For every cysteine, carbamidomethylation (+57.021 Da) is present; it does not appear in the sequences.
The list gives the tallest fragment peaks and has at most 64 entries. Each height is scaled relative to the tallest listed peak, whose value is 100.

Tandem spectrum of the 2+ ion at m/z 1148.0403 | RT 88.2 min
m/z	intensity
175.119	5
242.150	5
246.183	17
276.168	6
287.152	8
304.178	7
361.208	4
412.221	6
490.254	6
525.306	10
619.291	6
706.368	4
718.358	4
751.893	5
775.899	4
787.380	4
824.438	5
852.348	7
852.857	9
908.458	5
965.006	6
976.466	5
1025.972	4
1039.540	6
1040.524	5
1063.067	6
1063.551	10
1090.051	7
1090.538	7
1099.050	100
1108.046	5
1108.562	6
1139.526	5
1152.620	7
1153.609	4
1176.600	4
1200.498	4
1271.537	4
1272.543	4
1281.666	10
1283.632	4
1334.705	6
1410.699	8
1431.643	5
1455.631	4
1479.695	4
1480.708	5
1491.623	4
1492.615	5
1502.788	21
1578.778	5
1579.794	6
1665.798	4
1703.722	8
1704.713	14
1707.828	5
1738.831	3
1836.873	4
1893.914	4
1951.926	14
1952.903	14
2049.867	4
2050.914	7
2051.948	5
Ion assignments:
1099.050  prec-H3PO4++
246.183  y2+
1951.926  b16-H3PO4+
1281.666  b10+
1410.699  b11+
287.152  b2-NH3+
304.178  b2+
1152.620  b9+
1039.540  b8+
490.254  y4+
1579.794  b13-H3PO4+ isotope
619.291  y5+
824.438  b6+
1578.778  b13-H3PO4+
1707.828  b14-H3PO4+
242.150  int. QL
1139.526  prec-NH3++
976.466  b16-H3PO4++
361.208  y3+
1893.914  y16-H3PO4+
2049.867  b16+
1025.972  b17-H3PO4++
718.358  y6+
787.380  y7-H3PO4+
1836.873  b15-H3PO4+
Putative peptide: FRPFYLSQLEES(ph)VEEDVK - 0.99
Mods: phosphorylation on S12
Precursor error: +6.6 ppm
Share of listed intensity explained: 51%
Bond coverage: 11 of 17
Species: Homo sapiens
Neutral mass: 2294.066 Da
Stretches of unproven order: F1-R2, P3-L6, S7-Q8, V17-K18

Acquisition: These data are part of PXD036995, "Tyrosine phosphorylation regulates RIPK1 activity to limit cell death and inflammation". The sample was prepared from Homo sapiens. The study asks how tyrosine phosphorylation of RIPK1 regulates TNF-induced cell death and inflammation. For the proteomics part, Flag-tagged human RIPK1 was overexpressed in HEK293T cells and immunoprecipitated to identify associated proteins, including candidate kinases, by LC-MS/MS of excised gel bands. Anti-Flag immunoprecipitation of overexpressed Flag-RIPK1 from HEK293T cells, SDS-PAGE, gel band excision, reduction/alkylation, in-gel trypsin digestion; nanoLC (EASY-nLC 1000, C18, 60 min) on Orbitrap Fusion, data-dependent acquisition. Conditions of this sample: strain: HEK293T; material: cells; genotype: overexpression of Flag-tagged human RIPK1; treatment: anti-Flag pull-down of Flag-RIPK1; extract: anti-Flag immunoprecipitate, in-gel tryptic digest. Peptides were produced with trypsin as the protease. Spectra were recorded on Orbitrap Fusion using HCD fragmentation.